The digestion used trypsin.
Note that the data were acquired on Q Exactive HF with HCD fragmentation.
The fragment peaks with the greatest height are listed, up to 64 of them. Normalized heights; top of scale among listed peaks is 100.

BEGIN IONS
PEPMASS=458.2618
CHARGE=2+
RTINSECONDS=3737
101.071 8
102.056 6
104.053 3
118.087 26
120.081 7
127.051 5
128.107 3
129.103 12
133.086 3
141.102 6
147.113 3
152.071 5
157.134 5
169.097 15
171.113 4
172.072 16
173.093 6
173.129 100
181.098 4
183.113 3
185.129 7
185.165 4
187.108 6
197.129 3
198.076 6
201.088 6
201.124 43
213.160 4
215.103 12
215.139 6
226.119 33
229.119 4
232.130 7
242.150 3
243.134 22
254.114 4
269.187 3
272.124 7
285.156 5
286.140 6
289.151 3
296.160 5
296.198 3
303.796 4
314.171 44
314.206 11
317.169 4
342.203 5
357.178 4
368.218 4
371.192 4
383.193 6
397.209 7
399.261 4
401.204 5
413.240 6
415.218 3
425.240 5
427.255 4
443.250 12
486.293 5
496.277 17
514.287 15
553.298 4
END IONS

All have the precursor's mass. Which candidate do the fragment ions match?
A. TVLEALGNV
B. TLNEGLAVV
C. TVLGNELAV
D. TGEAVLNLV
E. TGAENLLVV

Pick A, TVLEALGNV. Matched b and y ions: 7 for A, 2 for B, 3 for C, 1 for D and 1 for E.

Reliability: 0.99
Assigned peaks:
173.13 a2
314.17 internal LEA
201.12 b2
118.09 y1
243.13 internal LE
496.28 b5-H2O
172.07 internal GN
514.29 b5
443.25 b4
215.10 y2-NH3
314.21 b3
232.13 y2
185.13 internal AL
272.12 y3-NH3
102.06 Imm-E
215.14 internal LE-CO
413.24 internal VLEA
201.09 internal EA
173.09 internal EA-CO
296.16 internal LEA-H2O
486.29 a5
425.24 b4-H2O
285.16 internal LGN
342.20 internal VLE
157.13 internal AL-CO
427.26 internal LEAL
213.16 internal VL
171.11 internal LG
185.17 internal VL-CO
371.19 internal EALG
296.20 b3-H2O
183.11 b2-H2O
289.15 y3
242.15 internal ALG